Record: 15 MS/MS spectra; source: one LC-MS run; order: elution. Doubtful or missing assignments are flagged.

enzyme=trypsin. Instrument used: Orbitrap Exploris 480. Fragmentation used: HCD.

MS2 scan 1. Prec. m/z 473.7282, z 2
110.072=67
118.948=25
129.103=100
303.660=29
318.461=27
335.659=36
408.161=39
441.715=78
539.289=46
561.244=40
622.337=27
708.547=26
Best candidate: M(ox)LM(ox)PSHAK (60%)
Precursor neutral mass: 945.442 Da
Peaks accounted for: 539.289 [y5], 408.161 [b3], 129.103 [y1-H2O], 110.072 [imm. H]

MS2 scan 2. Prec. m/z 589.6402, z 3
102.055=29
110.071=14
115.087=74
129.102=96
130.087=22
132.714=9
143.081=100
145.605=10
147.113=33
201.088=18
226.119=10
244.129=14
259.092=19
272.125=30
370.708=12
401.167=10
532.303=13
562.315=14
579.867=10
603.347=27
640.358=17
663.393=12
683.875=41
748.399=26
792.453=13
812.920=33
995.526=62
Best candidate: AAEESGVKPASHASQAVK (99%)
Bonds covered: 10 of 17; Precursor neutral mass: 1765.899 Da
Peaks accounted for: 147.113 [y1], 532.303 [y5], 603.347 [y6], 370.708 [y7 2+], 995.526 [y10], 562.315 [y11 2+], 640.358 [y13 2+], 683.875 [y14 2+], 748.399 [y15 2+], 812.920 [y16 2+], 143.081 [b2], 272.125 [b3], 401.167 [b4], 129.102 [y1-H2O], 130.087 [y1-NH3], 115.087 [a2], 244.129 [a3], 201.088 [AE internal], 259.092 [EE internal], 102.055 [imm. E], 110.071 [imm. H]

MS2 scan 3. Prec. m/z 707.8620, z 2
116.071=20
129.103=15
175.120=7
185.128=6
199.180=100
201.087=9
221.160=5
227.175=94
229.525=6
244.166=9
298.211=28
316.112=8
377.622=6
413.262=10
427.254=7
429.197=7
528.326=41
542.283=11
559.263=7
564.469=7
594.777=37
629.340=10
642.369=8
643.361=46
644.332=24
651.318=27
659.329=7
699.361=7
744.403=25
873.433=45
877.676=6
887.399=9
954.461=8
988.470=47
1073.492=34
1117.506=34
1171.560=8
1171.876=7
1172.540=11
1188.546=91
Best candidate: ILAEDETDQRKP (99%)
Bonds covered: 10 of 11; Precursor neutral mass: 1413.709 Da
Peaks accounted for: 116.071 [y1], 244.166 [y2], 528.326 [y4], 643.361 [y5], 744.403 [y6], 873.433 [y7], 988.470 [y8], 1117.506 [y9], 559.263 [y9 2+], 1188.546 [y10], 594.777 [y10 2+], 651.318 [y11 2+], 227.175 [b2], 298.211 [b3], 427.254 [b4], 542.283 [b5], 887.399 [b8], 1171.560 [b10], 199.180 [a2], 699.361 [prec-NH3 2+], 185.128 [LA internal], 201.087 [AE internal], 316.112 [AED internal], 413.262 [QRK internal], 429.197 [LAED internal]

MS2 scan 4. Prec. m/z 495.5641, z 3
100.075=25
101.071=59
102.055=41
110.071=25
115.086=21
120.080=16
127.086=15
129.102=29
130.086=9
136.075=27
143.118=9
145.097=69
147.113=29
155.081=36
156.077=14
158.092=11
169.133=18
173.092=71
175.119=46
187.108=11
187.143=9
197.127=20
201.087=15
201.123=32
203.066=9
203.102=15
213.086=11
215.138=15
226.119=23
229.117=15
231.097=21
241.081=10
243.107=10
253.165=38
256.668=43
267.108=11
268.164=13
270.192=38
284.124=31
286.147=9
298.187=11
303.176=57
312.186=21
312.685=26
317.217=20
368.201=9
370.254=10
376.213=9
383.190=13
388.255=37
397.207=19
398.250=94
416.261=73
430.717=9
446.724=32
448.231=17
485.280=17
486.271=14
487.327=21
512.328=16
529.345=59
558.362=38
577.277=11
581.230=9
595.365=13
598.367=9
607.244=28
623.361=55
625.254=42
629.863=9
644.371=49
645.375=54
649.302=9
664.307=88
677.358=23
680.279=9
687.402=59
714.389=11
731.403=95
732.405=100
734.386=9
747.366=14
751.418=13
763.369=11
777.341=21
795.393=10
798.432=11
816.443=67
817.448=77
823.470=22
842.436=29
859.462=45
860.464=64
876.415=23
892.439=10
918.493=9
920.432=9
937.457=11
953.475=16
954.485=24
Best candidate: EHEAGTPVSELC(cam)R (90%)
Bonds covered: 7 of 12; Precursor neutral mass: 1483.670 Da
Peaks accounted for: 175.119 [y1], 448.231 [y3], 577.277 [y4], 664.307 [y5], 763.369 [y6], 430.717 [y7 2+], 267.108 [b2], 625.254 [b6], 158.092 [y1-NH3], 607.244 [b6-H2O], 102.055 [a1], 110.071 [imm. H]
Probable co-eluting peptide: LRQPQQSDLIQR (3+), giving 270.192 [b2], 303.176 [y2], 398.250 [b3], 416.261 [y3], 529.345 [y4], 623.361 [b5], 644.371 [y5], 731.403 [y6], 751.418 [b6], 859.462 [y7], 953.475 [b8]

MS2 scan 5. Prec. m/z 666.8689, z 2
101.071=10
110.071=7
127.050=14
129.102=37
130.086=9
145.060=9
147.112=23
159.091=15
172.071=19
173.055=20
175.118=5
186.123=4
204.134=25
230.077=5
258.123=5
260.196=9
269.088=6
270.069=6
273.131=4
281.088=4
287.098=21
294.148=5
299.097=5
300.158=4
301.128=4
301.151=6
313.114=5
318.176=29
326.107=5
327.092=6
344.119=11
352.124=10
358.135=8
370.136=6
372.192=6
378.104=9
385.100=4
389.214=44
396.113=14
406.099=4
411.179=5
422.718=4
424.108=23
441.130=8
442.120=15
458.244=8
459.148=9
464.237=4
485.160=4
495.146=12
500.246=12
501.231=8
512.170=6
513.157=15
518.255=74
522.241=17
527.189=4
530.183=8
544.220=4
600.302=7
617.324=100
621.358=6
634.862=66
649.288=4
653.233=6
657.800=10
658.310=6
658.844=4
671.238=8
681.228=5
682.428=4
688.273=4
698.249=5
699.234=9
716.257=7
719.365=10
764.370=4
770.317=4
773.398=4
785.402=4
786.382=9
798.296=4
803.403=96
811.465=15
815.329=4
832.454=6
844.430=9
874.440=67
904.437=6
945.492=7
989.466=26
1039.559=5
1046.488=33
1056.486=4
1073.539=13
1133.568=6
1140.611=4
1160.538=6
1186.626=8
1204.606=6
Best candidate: M(ox)LRDQLATQLK (90%)
Bonds covered: 5 of 10; Precursor neutral mass: 1331.723 Da
Peaks accounted for: 147.112 [y1], 260.196 [y2], 773.398 [b6], 844.430 [b7], 422.718 [b7 2+], 945.492 [b8], 1073.539 [b9], 1186.626 [b10], 129.102 [y1-H2O], 130.086 [y1-NH3], 464.237 [b8-H2O 2+], 101.071 [imm. Q]
Probable co-eluting peptide: GDNGDAWVEANGK (2+), giving 173.055 [b2], 204.134 [y2], 287.098 [b3], 318.176 [y3], 344.119 [b4], 389.214 [y4], 459.148 [b5], 518.255 [y5], 530.183 [b6], 617.324 [y6], 803.403 [y7], 815.329 [b8], 874.440 [y8], 989.466 [y9], 1046.488 [y10], 1160.538 [y11]

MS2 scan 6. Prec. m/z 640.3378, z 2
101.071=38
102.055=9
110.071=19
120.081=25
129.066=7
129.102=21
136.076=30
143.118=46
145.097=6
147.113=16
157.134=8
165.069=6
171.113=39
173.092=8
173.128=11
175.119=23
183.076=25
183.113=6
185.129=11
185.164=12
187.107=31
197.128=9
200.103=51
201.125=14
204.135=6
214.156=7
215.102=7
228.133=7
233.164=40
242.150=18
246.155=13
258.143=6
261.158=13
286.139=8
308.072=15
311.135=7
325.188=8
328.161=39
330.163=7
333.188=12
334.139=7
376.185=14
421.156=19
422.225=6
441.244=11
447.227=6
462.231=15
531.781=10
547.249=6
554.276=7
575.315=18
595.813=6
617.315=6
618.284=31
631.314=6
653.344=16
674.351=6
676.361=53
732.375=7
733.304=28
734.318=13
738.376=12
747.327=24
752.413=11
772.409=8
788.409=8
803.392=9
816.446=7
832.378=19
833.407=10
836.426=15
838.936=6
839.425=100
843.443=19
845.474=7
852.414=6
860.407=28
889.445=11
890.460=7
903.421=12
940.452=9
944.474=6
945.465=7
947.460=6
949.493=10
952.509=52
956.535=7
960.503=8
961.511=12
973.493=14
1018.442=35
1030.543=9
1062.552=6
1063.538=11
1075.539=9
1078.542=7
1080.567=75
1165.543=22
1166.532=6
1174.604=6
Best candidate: AQQLYTLESAR (99%)
Bonds covered: 9 of 10; Precursor neutral mass: 1278.661 Da
Peaks accounted for: 175.119 [y1], 246.155 [y2], 333.188 [y3], 462.231 [y4], 575.315 [y5], 676.361 [y6], 839.425 [y7], 952.509 [y8], 1080.567 [y9], 200.103 [b2], 328.161 [b3], 441.244 [b4], 1062.552 [y9-H2O], 1063.538 [y9-NH3], 531.781 [y9-H2O 2+], 595.813 [y10-H2O 2+], 183.076 [b2-NH3], 311.135 [b3-NH3], 101.071 [imm. Q], 102.055 [imm. E], 136.076 [imm. Y]
Probable co-eluting peptide: GLATVETAVDAHVVNQHR (3+), giving 171.113 [b2], 242.150 [b3], 554.276 [y4], 653.344 [y5], 752.413 [y6], 1075.539 [y9], 1174.604 [y10]

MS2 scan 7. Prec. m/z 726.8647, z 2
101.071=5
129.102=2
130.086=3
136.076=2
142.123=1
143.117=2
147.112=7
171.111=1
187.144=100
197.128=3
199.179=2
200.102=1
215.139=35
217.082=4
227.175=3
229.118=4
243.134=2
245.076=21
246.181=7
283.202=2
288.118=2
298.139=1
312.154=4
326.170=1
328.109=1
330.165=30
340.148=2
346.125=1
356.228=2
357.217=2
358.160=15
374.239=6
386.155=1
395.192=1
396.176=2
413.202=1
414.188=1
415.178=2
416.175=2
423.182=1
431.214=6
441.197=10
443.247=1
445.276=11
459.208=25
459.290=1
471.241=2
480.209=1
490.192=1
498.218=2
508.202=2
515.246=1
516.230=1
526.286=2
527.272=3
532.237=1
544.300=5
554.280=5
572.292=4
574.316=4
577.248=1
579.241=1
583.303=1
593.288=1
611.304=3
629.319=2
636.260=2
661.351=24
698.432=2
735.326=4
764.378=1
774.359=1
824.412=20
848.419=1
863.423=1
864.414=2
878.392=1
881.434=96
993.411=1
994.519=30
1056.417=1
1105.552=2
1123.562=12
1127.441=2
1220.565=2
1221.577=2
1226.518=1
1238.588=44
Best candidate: TLDELGYSEAQVK (99%)
Bonds covered: 11 of 12; Precursor neutral mass: 1451.715 Da
Peaks accounted for: 147.112 [y1], 246.181 [y2], 374.239 [y3], 445.276 [y4], 574.316 [y5], 661.351 [y6], 824.412 [y7], 881.434 [y8], 994.519 [y9], 1123.562 [y10], 1238.588 [y11], 215.139 [b2], 330.165 [b3], 459.208 [b4], 572.292 [b5], 629.319 [b6], 129.102 [y1-H2O], 130.086 [y1-NH3], 356.228 [y3-H2O], 357.217 [y3-NH3], 863.423 [y8-H2O], 864.414 [y8-NH3], 1105.552 [y10-H2O], 197.128 [b2-H2O], 312.154 [b3-H2O], 441.197 [b4-H2O], 554.280 [b5-H2O], 611.304 [b6-H2O], 774.359 [b7-H2O], 187.144 [a2], 431.214 [a4], 544.300 [a5], 143.117 [LG-CO internal], 171.111 [LG internal], 200.102 [AQ internal], 217.082 [SE internal], 229.118 [LD internal], 243.134 [EL internal], 245.076 [DE internal], 288.118 [SEA internal], 340.148 [LDE-H2O internal], 358.160 [LDE internal], 416.175 [SEAQ internal], 471.241 [LDEL internal], 101.071 [imm. Q], 136.076 [imm. Y]

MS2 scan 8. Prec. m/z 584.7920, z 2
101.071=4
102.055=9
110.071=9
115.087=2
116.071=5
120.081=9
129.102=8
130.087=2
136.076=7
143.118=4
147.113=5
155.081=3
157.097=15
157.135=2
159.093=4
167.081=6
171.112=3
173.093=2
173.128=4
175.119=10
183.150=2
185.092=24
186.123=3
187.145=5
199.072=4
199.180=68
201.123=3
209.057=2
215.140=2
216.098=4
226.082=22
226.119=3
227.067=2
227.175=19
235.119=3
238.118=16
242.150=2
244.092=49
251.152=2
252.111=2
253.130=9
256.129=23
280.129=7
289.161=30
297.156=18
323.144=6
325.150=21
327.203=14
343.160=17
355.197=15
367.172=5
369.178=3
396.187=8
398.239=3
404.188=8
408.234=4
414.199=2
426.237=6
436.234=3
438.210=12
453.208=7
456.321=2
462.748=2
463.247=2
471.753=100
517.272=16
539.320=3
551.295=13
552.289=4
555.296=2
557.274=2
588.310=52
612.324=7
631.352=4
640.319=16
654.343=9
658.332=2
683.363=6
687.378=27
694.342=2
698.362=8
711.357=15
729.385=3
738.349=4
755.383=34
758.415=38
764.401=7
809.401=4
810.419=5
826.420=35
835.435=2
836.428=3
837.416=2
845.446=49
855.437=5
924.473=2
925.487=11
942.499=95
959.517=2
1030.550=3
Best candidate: ENVAGFIANHP (99%)
Bonds covered: 9 of 10; Precursor neutral mass: 1167.569 Da
Peaks accounted for: 116.071 [y1], 253.130 [y2], 367.172 [y3], 438.210 [y4], 551.295 [y5], 698.362 [y6], 755.383 [y7], 826.420 [y8], 925.487 [y9], 463.247 [y9 2+], 244.092 [b2], 343.160 [b3], 414.199 [b4], 235.119 [y2-H2O], 738.349 [y7-NH3], 226.082 [b2-H2O], 227.067 [b2-NH3], 325.150 [b3-H2O], 396.187 [b4-H2O], 453.208 [b5-H2O], 102.055 [a1], 216.098 [a2], 323.144 [ANH internal], 110.071 [imm. H], 120.081 [imm. F]
Probable co-eluting peptide: LIPSAVALDNR (2+), giving 175.119 [y1], 227.175 [b2], 289.161 [y2], 404.188 [y3], 517.272 [y4], 588.310 [y5], 687.378 [y6], 758.415 [y7], 845.446 [y8], 942.499 [y9]

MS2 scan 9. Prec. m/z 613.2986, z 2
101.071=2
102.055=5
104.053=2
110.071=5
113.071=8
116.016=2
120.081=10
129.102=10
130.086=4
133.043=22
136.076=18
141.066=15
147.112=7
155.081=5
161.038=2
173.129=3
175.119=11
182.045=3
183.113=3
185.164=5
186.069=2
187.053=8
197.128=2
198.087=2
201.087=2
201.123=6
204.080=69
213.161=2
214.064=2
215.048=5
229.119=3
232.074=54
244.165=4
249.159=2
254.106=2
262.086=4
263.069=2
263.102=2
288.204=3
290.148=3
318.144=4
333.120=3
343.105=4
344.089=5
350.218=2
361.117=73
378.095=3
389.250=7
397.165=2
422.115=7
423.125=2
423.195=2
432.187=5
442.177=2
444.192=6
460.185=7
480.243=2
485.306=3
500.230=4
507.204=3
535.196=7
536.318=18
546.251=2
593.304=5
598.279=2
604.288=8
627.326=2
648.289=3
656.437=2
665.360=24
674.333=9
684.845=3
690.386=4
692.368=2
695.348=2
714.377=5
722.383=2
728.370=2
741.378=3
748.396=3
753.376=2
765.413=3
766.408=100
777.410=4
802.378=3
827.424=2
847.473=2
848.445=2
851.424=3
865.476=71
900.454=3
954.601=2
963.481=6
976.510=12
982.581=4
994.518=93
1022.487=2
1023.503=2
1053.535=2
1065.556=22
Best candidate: C(cam)AEVTEFTLR (99%)
Bonds covered: 9 of 9; Precursor neutral mass: 1224.583 Da
Peaks accounted for: 175.119 [y1], 288.204 [y2], 389.250 [y3], 536.318 [y4], 665.360 [y5], 766.408 [y6], 865.476 [y7], 994.518 [y8], 1065.556 [y9], 232.074 [b2], 361.117 [b3], 460.185 [b4], 748.396 [y6-H2O], 847.473 [y7-H2O], 848.445 [y7-NH3], 976.510 [y8-H2O], 214.064 [b2-H2O], 343.105 [b3-H2O], 442.177 [b4-H2O], 133.043 [a1], 204.080 [a2], 333.120 [a3], 432.187 [a4], 604.288 [prec-H2O 2+], 173.129 [VT-CO internal], 183.113 [VT-H2O internal], 201.087 [AE internal], 201.123 [VT internal], 229.119 [EV internal], 102.055 [imm. E], 120.081 [imm. F]
Probable co-eluting peptide: M(ox)NC(cam)ILPGYIDSLNHKPETAEK (4+), giving 147.112 [y1], 262.086 [b2], 422.115 [b3], 535.196 [b4], 674.333 [y6], 1053.535 [y9]

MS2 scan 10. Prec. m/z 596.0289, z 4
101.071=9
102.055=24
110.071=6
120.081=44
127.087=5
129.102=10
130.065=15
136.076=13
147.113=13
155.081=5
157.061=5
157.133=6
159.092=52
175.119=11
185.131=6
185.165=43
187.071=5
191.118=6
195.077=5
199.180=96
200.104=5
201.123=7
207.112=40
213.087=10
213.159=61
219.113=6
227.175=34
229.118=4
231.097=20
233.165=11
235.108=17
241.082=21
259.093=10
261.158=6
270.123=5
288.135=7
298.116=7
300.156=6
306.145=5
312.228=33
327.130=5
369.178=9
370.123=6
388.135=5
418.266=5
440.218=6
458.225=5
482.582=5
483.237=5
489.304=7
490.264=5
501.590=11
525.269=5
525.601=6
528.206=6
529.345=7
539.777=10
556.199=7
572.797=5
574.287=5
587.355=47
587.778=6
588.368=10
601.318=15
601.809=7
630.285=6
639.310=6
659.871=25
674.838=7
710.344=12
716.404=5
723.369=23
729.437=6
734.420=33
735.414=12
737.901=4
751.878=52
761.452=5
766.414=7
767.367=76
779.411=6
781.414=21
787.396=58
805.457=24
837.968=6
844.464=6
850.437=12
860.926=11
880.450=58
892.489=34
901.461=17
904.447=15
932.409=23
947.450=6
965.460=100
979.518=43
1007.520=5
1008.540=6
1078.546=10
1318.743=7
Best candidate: EEEWSFAGPFGHYDKGQLQR (99%)
Bonds covered: 13 of 19; Precursor neutral mass: 2380.086 Da
Peaks accounted for: 175.119 [y1], 729.437 [y6], 844.464 [y7], 1007.520 [y8], 572.797 [y9 2+], 674.838 [y11 2+], 723.369 [y12 2+], 482.582 [y12 3+], 751.878 [y13 2+], 501.590 [y13 3+], 787.396 [y14 2+], 525.269 [y14 3+], 860.926 [y15 2+], 574.287 [y15 3+], 904.447 [y16 2+], 259.093 [b2], 388.135 [b3], 241.082 [b2-H2O], 370.123 [b3-H2O], 556.199 [b4-H2O], 102.055 [a1], 231.097 [a2], 288.135 [SFA-H2O internal], 306.145 [SFA internal], 101.071 [imm. Q], 110.071 [imm. H], 120.081 [imm. F], 136.076 [imm. Y], 159.092 [imm. W], 525.601 [y14 3+ isotope]
Probable co-eluting peptide: LIDDM(ox)VASALK (2+), giving 147.113 [y1], 227.175 [b2], 418.266 [y4], 489.304 [y5], 588.368 [y6], 850.437 [y8], 965.460 [y9], 1078.546 [y10]

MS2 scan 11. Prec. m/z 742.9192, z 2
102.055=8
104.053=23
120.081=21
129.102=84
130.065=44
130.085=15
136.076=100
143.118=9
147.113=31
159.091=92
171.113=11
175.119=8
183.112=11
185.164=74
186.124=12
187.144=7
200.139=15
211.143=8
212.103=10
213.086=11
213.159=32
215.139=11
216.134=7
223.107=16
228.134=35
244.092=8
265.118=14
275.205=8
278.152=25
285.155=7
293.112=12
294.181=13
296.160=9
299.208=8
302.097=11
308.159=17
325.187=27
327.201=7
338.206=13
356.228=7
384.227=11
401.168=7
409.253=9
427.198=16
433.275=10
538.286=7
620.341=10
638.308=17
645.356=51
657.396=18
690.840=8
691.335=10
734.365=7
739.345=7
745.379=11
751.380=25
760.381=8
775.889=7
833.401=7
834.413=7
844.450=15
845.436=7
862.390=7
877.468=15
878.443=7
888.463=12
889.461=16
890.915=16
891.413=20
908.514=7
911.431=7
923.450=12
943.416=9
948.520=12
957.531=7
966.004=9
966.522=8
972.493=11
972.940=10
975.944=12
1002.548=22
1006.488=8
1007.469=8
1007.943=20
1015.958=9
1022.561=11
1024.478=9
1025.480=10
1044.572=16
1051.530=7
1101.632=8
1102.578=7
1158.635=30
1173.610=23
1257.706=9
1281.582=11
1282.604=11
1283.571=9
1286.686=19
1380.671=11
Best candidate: GAVVGVIDINETVAK (90%)
Bonds covered: 6 of 14; Precursor neutral mass: 1483.824 Da
Peaks accounted for: 147.113 [y1], 889.461 [y8], 1002.548 [y9], 1158.635 [y11], 1257.706 [y12], 228.134 [b3], 327.201 [b4], 384.227 [b5], 129.102 [y1-H2O], 130.085 [y1-NH3], 299.208 [y3-H2O], 200.139 [a3], 356.228 [a5], 102.055 [imm. E]

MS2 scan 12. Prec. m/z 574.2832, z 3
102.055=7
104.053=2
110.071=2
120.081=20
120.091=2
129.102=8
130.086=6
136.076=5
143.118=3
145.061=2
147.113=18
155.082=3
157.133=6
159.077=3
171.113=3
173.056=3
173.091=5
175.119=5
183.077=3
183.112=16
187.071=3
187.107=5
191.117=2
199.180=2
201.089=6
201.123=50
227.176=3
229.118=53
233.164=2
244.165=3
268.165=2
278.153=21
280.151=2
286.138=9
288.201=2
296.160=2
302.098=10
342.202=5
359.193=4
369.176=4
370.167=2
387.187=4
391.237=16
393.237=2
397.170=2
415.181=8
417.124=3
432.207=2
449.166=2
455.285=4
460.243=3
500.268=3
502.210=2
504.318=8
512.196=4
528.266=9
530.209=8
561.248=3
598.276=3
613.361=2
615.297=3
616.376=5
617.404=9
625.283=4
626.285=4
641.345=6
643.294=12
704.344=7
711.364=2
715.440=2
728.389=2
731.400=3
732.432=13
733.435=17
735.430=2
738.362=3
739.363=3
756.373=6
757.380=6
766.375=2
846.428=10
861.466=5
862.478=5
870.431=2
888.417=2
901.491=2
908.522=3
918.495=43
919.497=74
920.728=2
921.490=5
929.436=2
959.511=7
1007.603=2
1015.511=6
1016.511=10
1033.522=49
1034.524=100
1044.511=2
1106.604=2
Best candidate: EAIGDEFLDDAEKLR (90%)
Bonds covered: 8 of 14; Precursor neutral mass: 1719.828 Da
Peaks accounted for: 175.119 [y1], 288.201 [y2], 616.376 [y5], 731.400 [y6], 846.428 [y7], 959.511 [y8], 704.344 [y12 2+], 201.089 [b2], 183.077 [b2-H2O], 296.160 [b3-H2O], 102.055 [a1], 173.091 [a2], 120.081 [imm. F]
Probable co-eluting peptide: IDGEDLLIMK (2+), giving 147.113 [y1], 229.118 [b2], 278.153 [y2], 286.138 [b3], 391.237 [y3], 415.181 [b4], 504.318 [y4], 530.209 [b5], 617.404 [y5], 643.294 [b6], 732.432 [y6], 756.373 [b7], 861.466 [y7], 918.495 [y8], 1033.522 [y9]

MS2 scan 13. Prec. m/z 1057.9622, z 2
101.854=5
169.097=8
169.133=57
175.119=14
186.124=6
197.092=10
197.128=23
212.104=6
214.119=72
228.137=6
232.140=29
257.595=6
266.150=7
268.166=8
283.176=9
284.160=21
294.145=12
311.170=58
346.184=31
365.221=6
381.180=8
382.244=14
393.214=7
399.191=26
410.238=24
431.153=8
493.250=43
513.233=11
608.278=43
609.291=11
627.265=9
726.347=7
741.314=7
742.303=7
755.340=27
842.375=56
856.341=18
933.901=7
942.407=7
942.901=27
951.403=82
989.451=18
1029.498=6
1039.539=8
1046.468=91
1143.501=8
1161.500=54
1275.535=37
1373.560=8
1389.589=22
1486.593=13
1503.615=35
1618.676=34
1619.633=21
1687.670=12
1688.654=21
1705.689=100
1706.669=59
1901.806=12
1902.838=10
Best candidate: VNPVSDNNNDGFSFDFNGR (99%)
Bonds covered: 17 of 18; Precursor neutral mass: 2113.910 Da
Peaks accounted for: 175.119 [y1], 232.140 [y2], 346.184 [y3], 493.250 [y4], 608.278 [y5], 755.340 [y6], 842.375 [y7], 989.451 [y8], 1046.468 [y9], 1161.500 [y10], 1275.535 [y11], 1389.589 [y12], 1503.615 [y13], 1618.676 [y14], 1705.689 [y15], 1901.806 [y17], 951.403 [y17 2+], 214.119 [b2], 311.170 [b3], 410.238 [b4], 726.347 [b7], 1143.501 [y10-H2O], 1486.593 [y13-NH3], 1687.670 [y15-H2O], 1688.654 [y15-NH3], 942.407 [y17-H2O 2+], 942.901 [y17-NH3 2+], 197.092 [b2-NH3], 294.145 [b3-NH3], 393.214 [b4-NH3], 186.124 [a2], 283.176 [a3], 382.244 [a4], 169.133 [PV-CO internal], 197.128 [PV internal], 212.104 [NP internal], 266.150 [PVS-H2O internal], 284.160 [PVS internal], 399.191 [PVSD internal], 431.153 [SDNN internal], 513.233 [PVSDN internal]

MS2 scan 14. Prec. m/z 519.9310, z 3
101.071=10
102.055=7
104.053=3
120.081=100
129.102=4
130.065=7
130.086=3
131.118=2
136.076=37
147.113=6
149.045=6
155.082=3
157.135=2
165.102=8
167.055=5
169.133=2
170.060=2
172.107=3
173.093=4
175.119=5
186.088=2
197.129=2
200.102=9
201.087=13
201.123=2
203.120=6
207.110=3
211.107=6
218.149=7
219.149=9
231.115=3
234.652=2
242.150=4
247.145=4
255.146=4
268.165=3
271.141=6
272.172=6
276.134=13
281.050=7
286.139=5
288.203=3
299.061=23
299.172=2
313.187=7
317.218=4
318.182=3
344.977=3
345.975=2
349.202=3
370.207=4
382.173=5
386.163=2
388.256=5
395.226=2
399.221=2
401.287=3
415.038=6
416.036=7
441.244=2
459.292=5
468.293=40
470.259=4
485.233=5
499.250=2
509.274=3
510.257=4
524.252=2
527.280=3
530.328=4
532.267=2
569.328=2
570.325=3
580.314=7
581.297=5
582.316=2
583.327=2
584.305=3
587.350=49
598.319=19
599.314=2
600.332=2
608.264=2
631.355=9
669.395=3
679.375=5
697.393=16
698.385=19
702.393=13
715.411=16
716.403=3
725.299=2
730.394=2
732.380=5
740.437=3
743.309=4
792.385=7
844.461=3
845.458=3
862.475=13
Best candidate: MVYDSFIAYPVPR (99%)
Bonds covered: 7 of 12; Precursor neutral mass: 1556.771 Da
Peaks accounted for: 175.119 [y1], 272.172 [y2], 468.293 [y4], 234.652 [y4 2+], 631.355 [y5], 702.393 [y6], 231.115 [b2], 743.309 [b6], 255.146 [y2-NH3], 725.299 [b6-H2O], 203.120 [a2], 104.053 [imm. M], 120.081 [imm. F], 136.076 [imm. Y]
Probable co-eluting peptide: QAIVDAVFQGAAAVAK (3+), giving 147.113 [y1], 200.102 [b2], 218.149 [y2], 313.187 [b3], 317.218 [y3], 388.256 [y4], 459.292 [y5], 527.280 [b5], 530.328 [y6], 587.350 [y7], 598.319 [b6], 697.393 [b7], 715.411 [y8], 844.461 [b8], 862.475 [y9]

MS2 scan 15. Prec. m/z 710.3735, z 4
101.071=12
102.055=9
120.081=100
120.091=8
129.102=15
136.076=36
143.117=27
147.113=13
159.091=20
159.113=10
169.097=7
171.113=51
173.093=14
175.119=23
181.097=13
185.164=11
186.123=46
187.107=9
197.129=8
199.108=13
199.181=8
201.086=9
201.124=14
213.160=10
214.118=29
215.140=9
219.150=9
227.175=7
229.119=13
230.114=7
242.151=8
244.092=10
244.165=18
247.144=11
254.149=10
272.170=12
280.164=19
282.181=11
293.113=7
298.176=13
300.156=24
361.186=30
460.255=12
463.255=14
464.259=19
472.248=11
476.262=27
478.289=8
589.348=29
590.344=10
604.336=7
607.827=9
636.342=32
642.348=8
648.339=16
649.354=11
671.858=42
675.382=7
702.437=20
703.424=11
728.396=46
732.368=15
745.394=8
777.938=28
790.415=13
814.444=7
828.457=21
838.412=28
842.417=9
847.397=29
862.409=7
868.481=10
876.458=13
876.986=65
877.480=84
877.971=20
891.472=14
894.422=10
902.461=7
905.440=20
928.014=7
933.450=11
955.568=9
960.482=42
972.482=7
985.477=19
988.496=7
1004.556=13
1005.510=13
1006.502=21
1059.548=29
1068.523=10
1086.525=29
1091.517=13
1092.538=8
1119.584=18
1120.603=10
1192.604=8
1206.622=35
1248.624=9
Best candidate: VSGDKGFFFTPTVIAGALQDDEIVRR (90%)
Bonds covered: 12 of 25; Precursor neutral mass: 2837.465 Da
Peaks accounted for: 175.119 [y1], 902.461 [y7], 607.827 [y10 2+], 636.342 [y11 2+], 671.858 [y12 2+], 728.396 [y13 2+], 777.938 [y14 2+], 828.457 [y15 2+], 876.986 [y16 2+], 187.107 [b2], 838.412 [b8], 985.477 [b9], 1086.525 [b10], 169.097 [b2-H2O], 1068.523 [b10-H2O], 159.113 [a2], 242.151 [IAG internal], 280.164 [PTV-H2O internal], 298.176 [PTV internal], 300.156 [TPT internal], 101.071 [imm. Q], 102.055 [imm. E], 120.081 [imm. F], 877.480 [y16 2+ isotope]
Probable co-eluting peptide: NVFVLDGGLDGWK (2+), giving 147.113 [y1], 214.118 [b2], 361.186 [b3], 460.255 [b4], 732.368 [y7], 847.397 [y8], 960.482 [y9], 1059.548 [y10], 1206.622 [y11]